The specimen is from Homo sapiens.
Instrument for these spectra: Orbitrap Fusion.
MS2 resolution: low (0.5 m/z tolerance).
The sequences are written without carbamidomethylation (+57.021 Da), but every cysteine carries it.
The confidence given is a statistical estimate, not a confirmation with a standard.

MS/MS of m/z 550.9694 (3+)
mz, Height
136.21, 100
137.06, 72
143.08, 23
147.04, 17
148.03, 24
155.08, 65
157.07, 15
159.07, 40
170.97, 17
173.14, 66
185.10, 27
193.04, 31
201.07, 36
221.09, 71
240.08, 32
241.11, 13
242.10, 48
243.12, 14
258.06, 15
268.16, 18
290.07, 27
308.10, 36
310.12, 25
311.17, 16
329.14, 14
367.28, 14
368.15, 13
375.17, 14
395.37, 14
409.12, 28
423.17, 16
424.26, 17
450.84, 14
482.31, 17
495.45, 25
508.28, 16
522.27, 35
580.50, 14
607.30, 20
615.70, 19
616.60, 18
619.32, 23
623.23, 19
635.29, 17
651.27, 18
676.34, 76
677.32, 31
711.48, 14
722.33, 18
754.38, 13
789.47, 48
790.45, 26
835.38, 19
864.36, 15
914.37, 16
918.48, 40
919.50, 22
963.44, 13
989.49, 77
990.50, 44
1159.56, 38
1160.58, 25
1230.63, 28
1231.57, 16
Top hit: YGSIAGLAELGHDVIK[Label:13C(6)15N(2)]
ID confidence: firm
Not ruled out: none close
Mods: a heavy SILAC label on K16 | Chemical formula: C68[13C]6H119N17[15N]2O23 | Calculated monoisotopic mass: 1649.8868 Da | Explained intensity: 54% | Bonds covered: 13 of 15 | Precursor neutral mass: 1649.886 Da
Matched peaks: 136.21 is imm Y, 989.49 is y9, 676.34 is y6, 221.09 is b2, 155.08 is y1, 789.47 is y7, 990.50 is y9 iso1, 918.48 is y8, 1159.56 is y11, 308.10 is b3, 677.32 is y6 iso1, 193.04 is a2, 1230.63 is y12, 290.07 is b3-H2O, 790.45 is y7 iso1, 1160.58 is y11 iso1, 310.12 is y5++, 495.45 is y9++, 619.32 is y5, 919.50 is y8 iso1, 615.70 is y12++, 268.16 is y2, 482.31 is y4, 1231.57 is y12 iso1, 450.84 is y8-H2O++, 580.50 is y11++, 367.28 is y3, 395.37 is y7++